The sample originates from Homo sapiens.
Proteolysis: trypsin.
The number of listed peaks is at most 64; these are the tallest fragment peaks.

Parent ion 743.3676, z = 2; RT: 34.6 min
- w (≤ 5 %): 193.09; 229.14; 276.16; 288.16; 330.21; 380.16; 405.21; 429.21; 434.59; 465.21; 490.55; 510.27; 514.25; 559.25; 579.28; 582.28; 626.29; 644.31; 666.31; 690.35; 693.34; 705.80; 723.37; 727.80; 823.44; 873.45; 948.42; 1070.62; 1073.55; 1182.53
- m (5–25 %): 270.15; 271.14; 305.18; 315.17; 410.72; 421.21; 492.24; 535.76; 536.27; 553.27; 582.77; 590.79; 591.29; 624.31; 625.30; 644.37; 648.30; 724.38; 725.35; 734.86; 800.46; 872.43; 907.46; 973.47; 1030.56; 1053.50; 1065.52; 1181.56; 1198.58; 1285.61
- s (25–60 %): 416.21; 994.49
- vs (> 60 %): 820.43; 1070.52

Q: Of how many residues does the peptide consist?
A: Length: 13 residues.

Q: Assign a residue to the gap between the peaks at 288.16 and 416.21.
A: The residue matching the gap of 128.05 is glutamine (Q), residue mass 128.06.

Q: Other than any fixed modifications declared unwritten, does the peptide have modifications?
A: No, nothing to report.

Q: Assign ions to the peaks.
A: 553.27 y4 | 624.31 y5 +A | 725.35 y6 +T | 872.43 y7 +F | 973.47 y8 +T | 1070.52 y9 +P | 535.76 y9²⁺ | 1198.58 y10 +Q | 288.16 b3 +TSV | 416.21 b4 +Q | 1053.50 y9-NH3 | 1181.56 y10-NH3 | 590.79 y10-H2O²⁺ | 591.29 y10-NH3²⁺ | 270.15 b3-H2O | 734.86 p-NH3²⁺ | 421.21 int. TFTA

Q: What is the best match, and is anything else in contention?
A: TSVQPTFTASQYR
Estimated probability: 0.99

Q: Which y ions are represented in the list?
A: y4, y5, y6, y7, y8, y9 and y10.

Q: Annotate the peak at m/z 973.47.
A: The ion y8 gives the peak at m/z 973.47; it corresponds to the last 8 residues (TFTASQYR), charge 1+.

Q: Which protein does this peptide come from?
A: E3 ubiquitin-protein ligase UBR4 (UBR4, Q5T4S7), residues 3845 to 3857.

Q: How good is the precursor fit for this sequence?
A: Taking 743.3703 as the calculated m/z, the error equals -3.6 ppm.